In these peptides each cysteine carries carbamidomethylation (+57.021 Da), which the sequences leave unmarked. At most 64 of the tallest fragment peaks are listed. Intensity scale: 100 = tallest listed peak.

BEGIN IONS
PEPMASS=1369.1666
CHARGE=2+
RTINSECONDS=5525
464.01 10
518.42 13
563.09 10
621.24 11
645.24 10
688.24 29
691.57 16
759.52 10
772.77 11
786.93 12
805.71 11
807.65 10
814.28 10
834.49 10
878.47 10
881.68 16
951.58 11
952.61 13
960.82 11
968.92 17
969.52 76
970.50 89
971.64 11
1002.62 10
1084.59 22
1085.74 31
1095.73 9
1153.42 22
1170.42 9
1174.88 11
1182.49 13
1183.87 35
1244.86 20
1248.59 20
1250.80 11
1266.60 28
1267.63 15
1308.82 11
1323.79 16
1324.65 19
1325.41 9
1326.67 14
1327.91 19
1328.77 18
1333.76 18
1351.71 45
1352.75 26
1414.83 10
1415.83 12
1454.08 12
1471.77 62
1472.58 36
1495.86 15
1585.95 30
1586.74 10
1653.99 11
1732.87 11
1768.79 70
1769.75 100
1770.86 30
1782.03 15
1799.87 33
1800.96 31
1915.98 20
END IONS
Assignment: GPDGAQLALDSQLGSGSVDPLAGLAYQH
Probability: 90%
PTMs: none
Calculated mass: 2736.3355 Da
Error: -6.1 ppm
Intensity explained: 40%
Bond coverage: 10 of 27
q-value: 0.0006
Protein: Transporter (MXAN_6976, Q1CWY2)
Protein positions: 118-145
Organism: Myxococcus xanthus
Measured neutral mass: 2736.319 Da
Stretches of unproven order: G1-D10, S11-Q12, S15-S17, P20-L21, G23-L24, A25-H28
Peak identities: 518.42 y_4, 621.24 b_7-H2O, 688.24 y_6, 759.52 y_7, 951.58 y_9-H2O, 969.52 y_9, 1084.59 y_10, 1153.42 b_12, 1183.87 y_11, 1248.59 b_13-H2O, 1266.60 b_13, 1267.63 b_13 isotope, 1323.79 b_14, 1414.83 y_14, 1471.77 y_15, 1472.58 y_15 isotope, 1653.99 b_18, 1768.79 b_19, 1799.87 y_18, 1800.96 y_18 isotope

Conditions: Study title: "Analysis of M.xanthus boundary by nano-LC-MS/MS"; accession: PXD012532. The sample material stems from Myxococcus xanthus DK 1622. The sample: strain: DK1622; material: colony cells from interaction zone; medium: CTT agar (1.5%); pairing: wild type with wild type (non-boundary); genotype: wild type. Proteolysis was carried out with trypsin. Fragmentation was carried out by CID, with LTQ Orbitrap Velos as the instrument. Low-resolution MS/MS; allow 0.5 m/z on fragment masses.